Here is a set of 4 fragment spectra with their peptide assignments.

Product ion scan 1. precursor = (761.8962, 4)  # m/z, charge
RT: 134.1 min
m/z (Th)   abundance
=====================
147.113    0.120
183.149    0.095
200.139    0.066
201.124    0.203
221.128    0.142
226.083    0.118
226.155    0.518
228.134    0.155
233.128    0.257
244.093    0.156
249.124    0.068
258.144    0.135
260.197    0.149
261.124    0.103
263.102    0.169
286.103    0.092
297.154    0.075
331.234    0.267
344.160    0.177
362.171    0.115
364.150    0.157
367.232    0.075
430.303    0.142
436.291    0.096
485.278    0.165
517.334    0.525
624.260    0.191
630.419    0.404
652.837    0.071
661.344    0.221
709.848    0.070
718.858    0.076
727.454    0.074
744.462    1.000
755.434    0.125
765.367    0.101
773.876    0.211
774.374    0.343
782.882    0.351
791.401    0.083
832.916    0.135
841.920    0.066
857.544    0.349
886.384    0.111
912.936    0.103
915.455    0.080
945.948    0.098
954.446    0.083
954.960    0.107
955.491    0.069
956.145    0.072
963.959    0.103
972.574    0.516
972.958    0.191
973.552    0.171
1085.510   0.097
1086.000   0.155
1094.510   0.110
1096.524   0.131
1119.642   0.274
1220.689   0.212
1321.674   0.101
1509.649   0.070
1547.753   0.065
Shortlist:
1) QDPKPLPYLC[+57.0215]HSQPYTFDINLSVALK (0.99)
Labelled peaks: 147.113 y1, 200.139 int. IN-CO, 201.124 int. LS, 221.128 int. TF-CO, 226.083 b2-H2O, 226.155 int. PK, 228.134 int. IN, 233.128 int. PY-CO, 244.093 b2, 249.124 int. TF, 258.144 int. SVA, 260.197 y2, 261.124 int. PY, 263.102 int. FD, 331.234 y3, 344.160 int. PYT-H2O, 362.171 int. PYT, 364.150 int. TFD, 430.303 y4, 436.291 int. PKPL, 517.334 y5, 630.419 y6, 709.848 b12-H2O++, 718.858 b12++, 744.462 y7, 773.876 b13-H2O++, 774.374 b13-NH3++, 782.882 b13++, 857.544 y8, 912.936 b15++, 954.960 b16-NH3++, 972.574 y9, 1085.510 b18-H2O++, 1086.000 b18-NH3++, 1094.510 b18++, 1119.642 y10, 1220.689 y11

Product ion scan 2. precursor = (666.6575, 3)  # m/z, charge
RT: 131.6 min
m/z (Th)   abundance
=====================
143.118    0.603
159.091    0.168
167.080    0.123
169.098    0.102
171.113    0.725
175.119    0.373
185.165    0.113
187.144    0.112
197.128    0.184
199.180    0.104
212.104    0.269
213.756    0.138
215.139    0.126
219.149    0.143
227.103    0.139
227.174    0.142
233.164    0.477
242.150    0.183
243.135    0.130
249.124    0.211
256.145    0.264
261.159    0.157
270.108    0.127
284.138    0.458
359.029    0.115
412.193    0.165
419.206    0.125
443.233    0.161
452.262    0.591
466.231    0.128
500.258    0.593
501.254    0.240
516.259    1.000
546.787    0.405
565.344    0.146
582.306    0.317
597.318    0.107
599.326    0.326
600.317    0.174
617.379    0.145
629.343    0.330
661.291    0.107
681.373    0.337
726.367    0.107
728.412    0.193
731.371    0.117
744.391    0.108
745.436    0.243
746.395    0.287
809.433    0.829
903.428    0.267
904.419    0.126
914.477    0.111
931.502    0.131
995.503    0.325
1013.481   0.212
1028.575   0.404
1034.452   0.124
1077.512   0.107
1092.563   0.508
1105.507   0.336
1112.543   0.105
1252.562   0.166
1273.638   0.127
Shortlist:
1) RLDM[+15.9949]ELEMAFFVGPGNR (0.95)
Labelled peaks: 175.119 y1, 443.233 y4, 500.258 y5, 582.306 y6-NH3, 599.326 y6, 661.291 b5, 746.395 y7, 903.428 b7, 1034.452 b8, 1077.512 a9, 1105.507 b9, 1252.562 b10
Further peaks fit a co-eluting peptide: GIAPWQVM[+15.9949]LFR (2+), giving 171.113 b2, 242.150 b3, 681.373 y5, 809.433 y6, 1092.563 y8

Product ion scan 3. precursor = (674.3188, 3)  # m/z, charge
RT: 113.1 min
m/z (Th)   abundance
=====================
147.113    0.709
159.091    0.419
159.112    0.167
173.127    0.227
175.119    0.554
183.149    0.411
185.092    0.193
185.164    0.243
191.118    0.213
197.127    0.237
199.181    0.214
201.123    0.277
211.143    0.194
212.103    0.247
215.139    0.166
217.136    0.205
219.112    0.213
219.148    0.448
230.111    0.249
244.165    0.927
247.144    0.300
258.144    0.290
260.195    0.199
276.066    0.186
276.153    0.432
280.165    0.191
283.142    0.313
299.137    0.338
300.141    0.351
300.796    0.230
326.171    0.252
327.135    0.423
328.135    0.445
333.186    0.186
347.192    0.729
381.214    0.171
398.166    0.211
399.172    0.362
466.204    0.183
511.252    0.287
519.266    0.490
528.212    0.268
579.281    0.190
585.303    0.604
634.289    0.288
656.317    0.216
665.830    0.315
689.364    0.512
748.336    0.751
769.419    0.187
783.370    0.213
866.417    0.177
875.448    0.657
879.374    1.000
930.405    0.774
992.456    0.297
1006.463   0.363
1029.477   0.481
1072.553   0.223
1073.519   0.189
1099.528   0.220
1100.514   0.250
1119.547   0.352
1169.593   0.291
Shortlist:
1) AQEHIFGM[+15.9949]VLMNDWSAR (0.99)
Labelled peaks: 159.091 imm(W), 175.119 y1, 333.186 y3, 466.204 b4, 519.266 y4, 579.281 b5, 634.289 y5, 748.336 y6, 783.370 b7, 866.417 b8-CH4SO, 879.374 y7, 930.405 b8, 992.456 y8, 1029.477 b9, 1073.519 y9-H2O

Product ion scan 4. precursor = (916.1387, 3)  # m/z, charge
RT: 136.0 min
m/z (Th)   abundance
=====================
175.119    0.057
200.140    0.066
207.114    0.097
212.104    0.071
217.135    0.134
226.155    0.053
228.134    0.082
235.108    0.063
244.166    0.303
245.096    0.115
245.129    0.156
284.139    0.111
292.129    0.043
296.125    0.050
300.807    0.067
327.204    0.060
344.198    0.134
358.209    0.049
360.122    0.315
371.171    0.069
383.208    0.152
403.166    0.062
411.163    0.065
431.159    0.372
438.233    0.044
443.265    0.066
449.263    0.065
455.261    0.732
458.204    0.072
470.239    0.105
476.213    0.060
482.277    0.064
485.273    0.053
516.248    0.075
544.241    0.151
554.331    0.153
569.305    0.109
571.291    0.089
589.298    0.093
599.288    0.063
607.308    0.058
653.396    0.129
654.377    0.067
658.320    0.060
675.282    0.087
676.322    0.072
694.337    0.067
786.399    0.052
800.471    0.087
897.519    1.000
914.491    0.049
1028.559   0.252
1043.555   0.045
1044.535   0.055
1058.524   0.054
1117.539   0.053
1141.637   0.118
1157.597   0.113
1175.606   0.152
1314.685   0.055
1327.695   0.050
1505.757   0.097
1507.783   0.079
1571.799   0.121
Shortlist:
1) SFGTTISPWVVPM[+15.9949]DALMPFVVPNPK (0.99)
Labelled peaks: 207.114 a2, 212.104 int. PN, 217.135 int. PF-CO, 226.155 y2-H2O, 228.134 y4++, 235.108 b2, 244.166 y2, 245.096 int. PM[+15.9949], 245.129 int. PF, 284.139 int. PW, 292.129 b3, 327.204 y6++, 344.198 int. PFV, 358.209 y3, 360.122 int. PM[+15.9949]D, 371.171 int. SPW, 383.208 int. PWV, 431.159 int. PM[+15.9949]DA, 438.233 y4-NH3, 443.265 int. PFVV, 449.263 y8++, 455.261 y4, 470.239 int. SPWV, 476.213 b5-H2O, 482.277 int. PWVV, 544.241 int. PM[+15.9949]DAL, 554.331 y5, 589.298 b6-H2O, 607.308 b6, 653.396 y6, 675.282 int. PM[+15.9949]DALM, 676.322 b7-H2O, 694.337 b7, 786.399 y14++, 800.471 y7, 897.519 y8, 1028.559 y9, 1058.524 b10-H2O, 1141.637 y10, 1157.597 b11-H2O, 1175.606 b11, 1327.695 y12, 1571.799 y14

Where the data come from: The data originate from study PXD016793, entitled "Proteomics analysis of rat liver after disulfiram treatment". The analysed material came from Rattus norvegicus. The study asks how long-term dietary disulfiram changes the liver proteome in relation to its anti-obesity effects. Male Sprague-Dawley rats were fed standard diet alone or supplemented with a low or high dose of disulfiram for 12 weeks (8 per group). Livers were analysed by label-free proteomics. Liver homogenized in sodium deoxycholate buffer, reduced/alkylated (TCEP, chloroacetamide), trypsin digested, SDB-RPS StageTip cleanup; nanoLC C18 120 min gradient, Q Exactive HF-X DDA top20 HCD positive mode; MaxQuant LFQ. Conditions of this sample: strain: Sprague-Dawley; material: liver; treatment: none (standard diet alone); dose: 0 mg/kg body weight; medium: standard diet; time: 12 weeks. Proteins were proteolysed with trypsin. Peptide fragmentation: HCD.